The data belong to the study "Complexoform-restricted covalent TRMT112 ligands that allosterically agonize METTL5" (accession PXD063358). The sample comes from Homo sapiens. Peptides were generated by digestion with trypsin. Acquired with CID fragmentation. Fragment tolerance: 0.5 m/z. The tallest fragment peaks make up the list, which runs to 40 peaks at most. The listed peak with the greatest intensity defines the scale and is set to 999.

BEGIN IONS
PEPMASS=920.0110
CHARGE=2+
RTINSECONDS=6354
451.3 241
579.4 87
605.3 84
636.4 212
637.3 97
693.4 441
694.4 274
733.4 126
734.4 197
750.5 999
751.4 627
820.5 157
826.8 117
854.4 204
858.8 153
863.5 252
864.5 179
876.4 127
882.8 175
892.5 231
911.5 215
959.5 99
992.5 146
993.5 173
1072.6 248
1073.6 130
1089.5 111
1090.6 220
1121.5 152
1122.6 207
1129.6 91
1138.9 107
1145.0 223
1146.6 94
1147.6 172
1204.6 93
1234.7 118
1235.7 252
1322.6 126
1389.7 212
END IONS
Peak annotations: y1 (451.3) | y2 (579.4) | b5 (605.3) | y3 (636.4) | y3+i (637.3) | y4 (693.4) | y5-17 (733.4) | y5 (750.5) | y5+i (751.4) | y6 (863.5) | y6+i (864.5) | b8-17 (959.5) | y7 (992.5) | b9-17 (1072.6) | b9-17+i (1073.6) | b9 (1089.5) | y8 (1121.5) | b10-17 (1129.6) | b10 (1146.6) | y9 (1234.7)
Sequence: YTLNILEEIGGGQK[+304.2071] (confidence 0.99)
Chemical formula: C76[13C]7H136N18[15N]2O26
Monoisotopic mass: 1838.0110 Da
Precursor error: -1.9 ppm
Bond coverage: 9 of 13
From protein: Plastin-2 (LCP1, P13796)
Location: 502-515
Taxon: Homo sapiens
Order not fixed by the main ion series: Y1-I5